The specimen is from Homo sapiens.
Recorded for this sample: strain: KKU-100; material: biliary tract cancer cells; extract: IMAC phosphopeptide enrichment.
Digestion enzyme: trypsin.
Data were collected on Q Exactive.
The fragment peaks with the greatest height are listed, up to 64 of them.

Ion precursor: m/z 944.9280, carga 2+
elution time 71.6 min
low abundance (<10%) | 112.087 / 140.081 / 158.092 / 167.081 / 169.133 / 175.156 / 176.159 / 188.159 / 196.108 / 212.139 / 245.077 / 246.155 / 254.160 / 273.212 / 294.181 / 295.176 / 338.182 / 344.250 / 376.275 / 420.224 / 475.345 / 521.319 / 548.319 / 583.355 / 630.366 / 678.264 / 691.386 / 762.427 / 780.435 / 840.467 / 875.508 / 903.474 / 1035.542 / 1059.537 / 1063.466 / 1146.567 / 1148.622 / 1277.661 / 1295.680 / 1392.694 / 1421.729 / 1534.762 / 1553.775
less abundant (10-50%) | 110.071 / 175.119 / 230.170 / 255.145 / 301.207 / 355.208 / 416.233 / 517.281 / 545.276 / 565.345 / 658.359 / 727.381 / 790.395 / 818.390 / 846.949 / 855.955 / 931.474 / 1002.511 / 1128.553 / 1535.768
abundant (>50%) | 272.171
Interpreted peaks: 175.119: y1 +R | 272.171: y2 +P | 301.207: b1 +(tmt)-A | 416.233: b2 +D | 545.276: b3 +E | 658.359: b4 +I | 818.390: b5 +C(cam) | 931.474: b6 +I | 1002.511: b7 +A | 1059.537: b8 +G | 158.092: y1-NH3 | 254.160: y2-H2O | 255.145: y2-NH3 | 355.208: y3-H3PO4 | 565.345: y5-H3PO4 | 1128.553: b9-H3PO4 | 273.212: a1 | 517.281: a3 | 630.366: a4 | 790.395: a5 | 903.474: a6 | 245.077: internal-DE | 112.087: immonium R-NH3 | 230.170: cleaved tag
ID: (tmt)-ADEIC(cam)IAGS(ph)PLT(ph)PR (99%)
Modifications: a TMT 6/10/11-plex tag on the N-terminus, carbamidomethylation on C5, phosphorylation on S9 and phosphorylation on T12; Elemental formula: C71[13C]4H128N19[15N]O30P2S; Intensity explained: 70%; Cleavages seen: 10 of 13; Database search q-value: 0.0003; Taxon: Homo sapiens; Neutral mass: 1887.841 Da